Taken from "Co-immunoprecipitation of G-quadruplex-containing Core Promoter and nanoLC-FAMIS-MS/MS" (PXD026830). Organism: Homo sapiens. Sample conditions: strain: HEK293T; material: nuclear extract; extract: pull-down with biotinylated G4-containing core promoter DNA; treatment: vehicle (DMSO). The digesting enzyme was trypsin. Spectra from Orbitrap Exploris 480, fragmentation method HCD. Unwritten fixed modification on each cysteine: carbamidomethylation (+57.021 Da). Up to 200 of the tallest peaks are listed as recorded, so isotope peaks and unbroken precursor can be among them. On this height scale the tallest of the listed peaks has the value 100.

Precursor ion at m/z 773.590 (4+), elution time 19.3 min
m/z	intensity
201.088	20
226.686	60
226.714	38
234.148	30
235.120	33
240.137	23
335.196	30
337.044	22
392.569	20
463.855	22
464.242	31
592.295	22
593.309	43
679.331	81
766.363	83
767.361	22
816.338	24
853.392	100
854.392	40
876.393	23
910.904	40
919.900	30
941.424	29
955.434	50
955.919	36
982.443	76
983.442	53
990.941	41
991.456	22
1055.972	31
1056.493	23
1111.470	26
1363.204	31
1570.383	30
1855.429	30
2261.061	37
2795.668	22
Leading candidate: GSLTPHPAACDKDGQTDSAAEESSSQETSK
Conf.: fairly high, 90%
Mods: only the fixed ones
Monoisotopic mass: 3090.3320 Da
Explained intensity: 65%
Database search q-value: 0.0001
Precursor neutral mass: 3090.331 Da
Order taken from the database: G1-H6, P7-D17, S29-K30
Assignments:
mz,ion
853.392,y8
766.363,y7
679.331,y6
982.443,y9
983.442,y9 isotope
955.434,b19++
593.309,b6
990.941,b20++
910.904,b18-H2O++
854.392,y8 isotope
235.120,int. PH
464.242,y4
335.196,y3
919.900,b18++
234.148,y2
1111.470,y10
876.393,b17++
240.137,b3-H2O
592.295,y5
767.361,y7 isotope
201.088,int. AE